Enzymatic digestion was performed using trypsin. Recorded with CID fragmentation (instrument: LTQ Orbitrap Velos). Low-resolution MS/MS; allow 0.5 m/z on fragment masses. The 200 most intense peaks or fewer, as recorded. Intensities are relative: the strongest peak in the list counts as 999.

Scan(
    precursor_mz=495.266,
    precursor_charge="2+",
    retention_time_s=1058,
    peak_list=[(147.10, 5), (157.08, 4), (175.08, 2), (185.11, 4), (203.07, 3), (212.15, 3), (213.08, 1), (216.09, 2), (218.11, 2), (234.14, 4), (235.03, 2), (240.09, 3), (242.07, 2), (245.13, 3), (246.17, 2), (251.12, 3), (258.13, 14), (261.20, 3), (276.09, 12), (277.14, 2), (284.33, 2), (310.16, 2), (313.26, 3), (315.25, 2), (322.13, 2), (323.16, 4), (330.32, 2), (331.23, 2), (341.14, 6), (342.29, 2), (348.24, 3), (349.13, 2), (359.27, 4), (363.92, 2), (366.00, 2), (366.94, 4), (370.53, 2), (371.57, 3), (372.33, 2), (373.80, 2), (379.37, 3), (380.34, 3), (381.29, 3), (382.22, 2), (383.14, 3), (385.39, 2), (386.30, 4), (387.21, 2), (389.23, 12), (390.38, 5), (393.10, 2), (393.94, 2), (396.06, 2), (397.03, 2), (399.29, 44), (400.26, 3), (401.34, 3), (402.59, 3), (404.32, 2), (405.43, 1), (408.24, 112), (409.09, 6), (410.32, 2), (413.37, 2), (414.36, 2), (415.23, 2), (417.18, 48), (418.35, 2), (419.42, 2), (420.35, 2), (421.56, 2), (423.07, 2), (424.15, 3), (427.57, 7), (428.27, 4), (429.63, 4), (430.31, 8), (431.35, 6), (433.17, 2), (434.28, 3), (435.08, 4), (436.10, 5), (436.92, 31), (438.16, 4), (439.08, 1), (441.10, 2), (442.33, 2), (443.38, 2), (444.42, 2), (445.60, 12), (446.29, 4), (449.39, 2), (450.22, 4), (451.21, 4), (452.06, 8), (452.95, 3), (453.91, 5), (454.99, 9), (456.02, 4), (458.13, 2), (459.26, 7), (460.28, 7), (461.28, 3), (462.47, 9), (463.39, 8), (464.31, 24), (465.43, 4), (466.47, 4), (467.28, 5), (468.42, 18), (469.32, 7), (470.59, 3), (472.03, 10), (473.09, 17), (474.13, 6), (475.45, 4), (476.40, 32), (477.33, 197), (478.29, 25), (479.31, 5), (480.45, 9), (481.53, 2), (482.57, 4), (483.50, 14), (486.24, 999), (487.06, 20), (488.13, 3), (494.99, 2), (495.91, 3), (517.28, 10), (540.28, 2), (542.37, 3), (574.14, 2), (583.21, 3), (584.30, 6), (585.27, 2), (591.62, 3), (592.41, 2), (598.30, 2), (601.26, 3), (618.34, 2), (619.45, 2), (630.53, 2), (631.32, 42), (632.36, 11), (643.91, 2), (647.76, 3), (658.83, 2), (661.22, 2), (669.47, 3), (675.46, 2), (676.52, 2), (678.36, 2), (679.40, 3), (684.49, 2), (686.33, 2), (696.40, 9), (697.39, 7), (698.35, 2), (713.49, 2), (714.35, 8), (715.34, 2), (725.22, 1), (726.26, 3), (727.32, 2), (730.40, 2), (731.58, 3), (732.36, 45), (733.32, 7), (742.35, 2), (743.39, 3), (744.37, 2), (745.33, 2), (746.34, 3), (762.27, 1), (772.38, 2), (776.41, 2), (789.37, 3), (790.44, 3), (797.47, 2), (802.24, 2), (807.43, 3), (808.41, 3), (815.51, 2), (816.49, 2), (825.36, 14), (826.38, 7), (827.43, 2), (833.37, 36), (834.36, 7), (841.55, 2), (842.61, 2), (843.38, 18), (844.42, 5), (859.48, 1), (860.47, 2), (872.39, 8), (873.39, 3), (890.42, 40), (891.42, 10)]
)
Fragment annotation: y(5) (631.32), y(6) (732.36), y(7) (833.37), y(7)^2+ (417.18), y(8) (890.42), y(7)-18^2+ (408.24), y(8)-18^2+ (436.92), precursor-18^2+ (486.24), y(5) 13C (632.36), y(6) 13C (733.32), y(7) 13C (834.36), y(8) 13C (891.42)
ID: VGTTNQIEK (0.99)
Mods: none
Formula: C41H72N12O16
Theoretical neutral mass: 988.5189 Da
Bond coverage: 4 of 8
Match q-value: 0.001
Measured neutral mass: 988.517 Da
Order not shown by the fragments: N5-K9